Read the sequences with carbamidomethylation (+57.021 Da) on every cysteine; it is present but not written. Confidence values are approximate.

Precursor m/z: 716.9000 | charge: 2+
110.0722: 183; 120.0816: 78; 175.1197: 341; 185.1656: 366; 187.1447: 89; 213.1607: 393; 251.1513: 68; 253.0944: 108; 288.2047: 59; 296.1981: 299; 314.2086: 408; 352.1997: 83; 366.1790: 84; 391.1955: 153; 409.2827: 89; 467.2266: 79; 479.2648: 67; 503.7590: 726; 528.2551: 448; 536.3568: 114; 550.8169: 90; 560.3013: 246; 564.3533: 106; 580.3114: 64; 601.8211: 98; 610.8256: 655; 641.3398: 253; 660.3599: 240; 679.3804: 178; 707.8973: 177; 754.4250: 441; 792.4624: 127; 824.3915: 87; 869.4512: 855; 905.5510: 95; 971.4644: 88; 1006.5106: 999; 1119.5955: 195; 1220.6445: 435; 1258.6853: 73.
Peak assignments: 1006.5106 -> y8, 869.4512 -> y7, 503.7590 -> y8^2, 610.8256 -> y10^2, 528.2551 -> y4, 754.4250 -> y6, 1220.6445 -> y10, 314.2086 -> b3, 213.1607 -> b2, 185.1656 -> a2, 175.1197 -> y1, 296.1981 -> b3-18, 641.3398 -> y5, 560.3013 -> y9^2, 660.3599 -> y11^2, 1119.5955 -> y9, 110.0722 -> imm H, 679.3804 -> b6, 707.8973 -> precursor-18^2, 391.1955 -> y3, 792.4624 -> b7, 536.3568 -> a5, 253.0944 -> internal-HD, 564.3533 -> b5, 601.8211 -> y10-18^2, 905.5510 -> b8, 409.2827 -> b4-18, 366.1790 -> internal-LHD, 352.1997 -> internal-TLH, 467.2266 -> internal-TLHD, 1258.6853 -> b11, 251.1513 -> internal-LH, 479.2648 -> internal-LHDL
First choice: IVTLHDLIHTDR
Estimated confidence: 0.99
Formula: C63H105N19O19 | Calculated mass: 1431.7834 Da | Precursor mass error: +1.4 ppm | Intensity explained: 94% | Source protein: Cyclin-dependent kinase 18 (CDK18, Q07002) | Location: 202-213 | Organism: Homo sapiens | Precursor neutral mass: 1431.785 Da

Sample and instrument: Taxonomy: Homo sapiens. The fragments were produced by HCD.